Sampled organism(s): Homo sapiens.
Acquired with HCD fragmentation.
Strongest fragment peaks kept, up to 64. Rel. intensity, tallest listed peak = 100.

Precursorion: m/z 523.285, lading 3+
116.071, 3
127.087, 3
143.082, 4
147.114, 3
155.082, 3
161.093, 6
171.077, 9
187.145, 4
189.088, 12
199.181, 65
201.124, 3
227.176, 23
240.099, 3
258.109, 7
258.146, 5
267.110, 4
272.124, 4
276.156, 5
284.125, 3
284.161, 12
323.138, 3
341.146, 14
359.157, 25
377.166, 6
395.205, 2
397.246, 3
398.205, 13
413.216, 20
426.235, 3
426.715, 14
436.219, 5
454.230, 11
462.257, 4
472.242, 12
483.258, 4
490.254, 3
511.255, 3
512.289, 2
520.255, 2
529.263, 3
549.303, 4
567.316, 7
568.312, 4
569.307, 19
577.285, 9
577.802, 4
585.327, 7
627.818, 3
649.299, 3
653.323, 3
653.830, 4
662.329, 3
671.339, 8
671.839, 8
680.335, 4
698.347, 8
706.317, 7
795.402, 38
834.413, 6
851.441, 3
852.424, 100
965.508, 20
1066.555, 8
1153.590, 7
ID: ILSTSTIGPEGVHQ(deam)K [99%]
PTMs: deamidation on Q14; Chemical formula: C68H114N18O24; Bonds covered: 13 of 14; Precursor neutral mass: 1566.833 Da; Order not fixed by the main ion series: none
Annotation: 127.087: int(GP-28); 147.114: y1; 155.082: int(GP); 161.093: int(ST-28); 171.077: int(ST-18); 189.088: int(ST); 199.181: a2; 201.124: int(LS); 227.176: b2; 258.146: y2-18; 267.110: int(HQ(deam)); 276.156: y2; 284.125: int(GPE); 341.146: int(GPEG); 377.166: int(STST); 395.205: y3-18; 397.246: b4-18; 398.205: y7^2; 413.216: y3; 426.715: y8^2; 483.258: y9^2; 512.289: y4; 520.255: int(PEGVH); 569.307: y5; 585.327: b6-18; 627.818: y12^2; 649.299: int(PEGVHQ(deam)); 662.329: y13-18^2; 671.339: y13^2; 671.839: y13^2+i; 680.335: y6-18; 698.347: y6; 795.402: y7; 834.413: y8-18; 852.424: y8; 965.508: y9; 1066.555: y10; 1153.590: y11